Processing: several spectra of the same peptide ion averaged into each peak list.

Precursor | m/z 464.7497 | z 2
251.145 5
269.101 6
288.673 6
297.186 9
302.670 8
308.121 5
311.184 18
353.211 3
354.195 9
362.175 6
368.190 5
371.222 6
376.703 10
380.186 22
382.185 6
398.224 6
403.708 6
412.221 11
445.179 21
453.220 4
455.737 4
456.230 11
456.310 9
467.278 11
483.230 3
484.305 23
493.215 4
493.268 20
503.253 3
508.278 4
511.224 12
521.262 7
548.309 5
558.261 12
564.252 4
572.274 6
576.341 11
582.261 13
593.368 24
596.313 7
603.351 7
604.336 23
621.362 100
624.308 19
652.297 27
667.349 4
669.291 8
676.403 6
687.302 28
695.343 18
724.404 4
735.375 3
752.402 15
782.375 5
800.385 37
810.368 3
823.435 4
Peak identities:
308.121,y3 +MAS
445.179,y4 +H
558.261,y5 +L
687.302,y6 +E
800.385,y7 +L
371.222,b3 +KLE
484.305,b4 +L
621.362,b5 +H
311.184,b5++
752.402,b6 +M
376.703,b6++
823.435,b7 +A
412.221,b7++
669.291,y6-H2O
782.375,y7-H2O
353.211,b3-H2O
354.195,b3-NH3
467.278,b4-NH3
603.351,b5-H2O
604.336,b5-NH3
302.670,b5-NH3++
735.375,b6-NH3
368.190,b6-NH3++
403.708,b7-NH3++
456.310,a4
593.368,a5
724.404,a6
455.737,parent-H2O++
456.230,parent-NH3++
251.145,int(LH)
269.101,int(HM)
362.175,int(ELH-H2O)
380.186,int(ELH)
382.185,int(LHM)
453.220,int(LHMA)
493.268,int(LELH)
511.224,int(ELHM)
Candidate: KLELHMAS
P(correct): 99%
Competing matches: nothing close
PTMs: none
Chemical formula: C40H69N11O12S
Theoretical neutral mass: 927.4848 Da

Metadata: Organism of origin: Zea mays. The fragmentation method was CID.